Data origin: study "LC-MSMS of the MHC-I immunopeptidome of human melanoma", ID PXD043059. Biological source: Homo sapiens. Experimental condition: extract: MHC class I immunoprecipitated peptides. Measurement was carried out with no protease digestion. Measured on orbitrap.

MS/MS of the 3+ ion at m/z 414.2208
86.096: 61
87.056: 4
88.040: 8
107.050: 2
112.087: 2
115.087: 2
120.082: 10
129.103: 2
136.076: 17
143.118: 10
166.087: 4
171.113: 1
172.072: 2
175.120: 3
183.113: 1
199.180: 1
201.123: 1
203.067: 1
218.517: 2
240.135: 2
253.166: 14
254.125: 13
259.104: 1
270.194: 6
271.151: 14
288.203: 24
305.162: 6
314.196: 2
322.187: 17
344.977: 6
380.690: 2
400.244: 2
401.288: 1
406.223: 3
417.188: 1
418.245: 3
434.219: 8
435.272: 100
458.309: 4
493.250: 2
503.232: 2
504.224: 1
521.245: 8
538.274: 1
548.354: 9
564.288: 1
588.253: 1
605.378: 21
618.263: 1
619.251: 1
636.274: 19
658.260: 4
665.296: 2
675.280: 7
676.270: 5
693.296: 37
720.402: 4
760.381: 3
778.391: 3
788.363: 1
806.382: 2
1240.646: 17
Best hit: NRYSDGLLRF
Estimated confidence: 99%
Alternative assignments: nothing close
Modified residues: none
Calculated monoisotopic mass: 1239.6360 Da
Precursor mass error: +3.7 ppm
Protein match: Leucine zipper putative tumor suppressor 1 (LZTS1, Q9Y250)
Residues: 35-44
Protein's organism: Homo sapiens
Neutral mass: 1239.641 Da
Order not fixed by the main ion series: N1-R2
Annotation: {"Imm-L/I": 86.096, "a1+": 87.056, "Imm-D": 88.040, "Imm-R-NH3": 112.087, "Imm-F": 120.082, "Imm-Y": 136.076, "int(GL-CO)": 143.118, "y1+": 166.087, "int(GL)": 171.113, "int(SD)": 203.067, "b2-NH3+": 254.125, "int(LR)": 270.194, "b2+": 271.151, "y2-NH3+": 305.162, "y2+": 322.187, "a3+": 406.223, "b3-NH3+": 417.188, "y3-NH3+": 418.245, "b3+": 434.219, "y3+": 435.272, "a4+": 493.250, "b4-H2O+": 503.232, "b4-NH3+": 504.224, "b4+": 521.245, "y4+": 548.354, "y5+": 605.378, "b5-H2O+": 618.263, "b5-NH3+": 619.251, "b5+": 636.274, "a6+": 665.296, "b6-H2O+": 675.280, "b6-NH3+": 676.270, "b6+": 693.296, "y6+": 720.402, "b7-H2O+": 788.363, "b7+": 806.382, "precursor+": 1240.646}